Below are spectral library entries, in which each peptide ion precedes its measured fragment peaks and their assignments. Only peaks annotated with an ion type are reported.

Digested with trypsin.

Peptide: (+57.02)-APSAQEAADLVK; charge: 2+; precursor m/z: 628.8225
(258.104,2) <internal AAD>
(366.174,3) <b4-H2O>
(384.180,2) <b4>
(399.221,3) <internal ADLV>
(474.286,3) <y4>
(545.318,2) <y5>
(556.289,3) <y11-NH3^2>
(616.357,4) <y6>
(619.819,3) <p-H2O^2>
(641.286,4) <b6>
(712.338,2) <b7>
(745.403,8) <y7>
(873.463,10) <y8>
(898.393,2) <b9>
(944.499,7) <y9>
(1031.533,4) <y10>
(1128.576,100) <y11>
(1256.637,89) <p>
Assignment confidence: high